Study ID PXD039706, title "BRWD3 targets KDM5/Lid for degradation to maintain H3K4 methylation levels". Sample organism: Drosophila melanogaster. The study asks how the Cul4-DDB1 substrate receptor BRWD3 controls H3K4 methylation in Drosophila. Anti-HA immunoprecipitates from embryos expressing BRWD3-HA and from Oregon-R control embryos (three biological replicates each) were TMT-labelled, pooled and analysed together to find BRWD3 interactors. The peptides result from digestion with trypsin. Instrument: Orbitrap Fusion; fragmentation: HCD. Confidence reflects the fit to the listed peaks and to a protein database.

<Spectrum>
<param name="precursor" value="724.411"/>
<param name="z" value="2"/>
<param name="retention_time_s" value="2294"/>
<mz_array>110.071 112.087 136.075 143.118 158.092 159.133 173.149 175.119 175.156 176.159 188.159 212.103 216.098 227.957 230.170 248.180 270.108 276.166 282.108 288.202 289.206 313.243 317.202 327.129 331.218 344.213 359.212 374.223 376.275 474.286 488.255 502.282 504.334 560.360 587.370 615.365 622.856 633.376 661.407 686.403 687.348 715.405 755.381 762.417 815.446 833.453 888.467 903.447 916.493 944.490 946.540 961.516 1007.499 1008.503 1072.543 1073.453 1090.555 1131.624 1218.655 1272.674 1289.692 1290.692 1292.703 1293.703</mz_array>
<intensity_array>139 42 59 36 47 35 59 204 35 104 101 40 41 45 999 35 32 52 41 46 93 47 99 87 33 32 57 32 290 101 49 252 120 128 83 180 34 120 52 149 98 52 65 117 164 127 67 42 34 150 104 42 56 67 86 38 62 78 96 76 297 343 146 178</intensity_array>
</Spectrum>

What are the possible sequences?
[TMT6plex]-SGQLAEEQK[TMT6plex]
How sure: 0.99

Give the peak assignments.
230.170 is tag ion | 289.206 is a1 | 317.202 is b1 | 374.223 is b2 | 376.275 is y1 | 474.286 is a3 | 502.282 is b3 | 504.334 is y2 | 587.370 is a4 | 615.365 is b4 | 633.376 is y3 | 686.403 is b5 | 715.405 is precursor-H2O++ | 762.417 is y4 | 815.446 is b6 | 833.453 is y5 | 916.493 is a7 | 944.490 is b7 | 946.540 is y6 | 1072.543 is b8 | 1131.624 is y8

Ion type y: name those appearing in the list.
y1, y2, y3, y4, y5, y6 and y8.